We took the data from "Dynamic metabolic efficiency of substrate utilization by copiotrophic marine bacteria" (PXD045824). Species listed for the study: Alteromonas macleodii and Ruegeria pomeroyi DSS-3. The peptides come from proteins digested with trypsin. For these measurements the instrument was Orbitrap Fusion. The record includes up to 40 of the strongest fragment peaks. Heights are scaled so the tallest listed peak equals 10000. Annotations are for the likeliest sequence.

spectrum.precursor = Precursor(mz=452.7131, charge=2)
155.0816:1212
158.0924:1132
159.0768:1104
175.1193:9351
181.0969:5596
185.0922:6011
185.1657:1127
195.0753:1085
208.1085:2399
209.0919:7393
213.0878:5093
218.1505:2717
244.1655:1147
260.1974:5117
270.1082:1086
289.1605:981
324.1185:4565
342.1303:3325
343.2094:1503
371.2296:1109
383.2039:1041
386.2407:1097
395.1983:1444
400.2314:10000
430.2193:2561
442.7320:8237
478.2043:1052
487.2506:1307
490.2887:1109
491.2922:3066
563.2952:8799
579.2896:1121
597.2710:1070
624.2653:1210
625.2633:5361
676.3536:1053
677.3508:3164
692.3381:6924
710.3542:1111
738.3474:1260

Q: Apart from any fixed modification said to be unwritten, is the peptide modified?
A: Negative.

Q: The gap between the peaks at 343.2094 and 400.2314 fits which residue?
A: Between the peaks lies a gap of 57.0220, matching glycine (G), for which the residue mass is 57.0215.

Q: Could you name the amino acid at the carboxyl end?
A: The residue is arginine (R).

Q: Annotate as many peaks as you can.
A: internal GP = 155.0816 | y1-17 = 158.0924 | y1 = 175.1193 | a2 = 185.0922 | b2-18 = 195.0753 | b2 = 213.0878 | b3-18 = 324.1185 | b3 = 342.1303 | y3 = 343.2094 | y4-17 = 383.2039 | y7^2 = 395.1983 | y4 = 400.2314 | y5 = 563.2952 | y6 = 692.3381

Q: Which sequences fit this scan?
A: DPEYGPAR 99%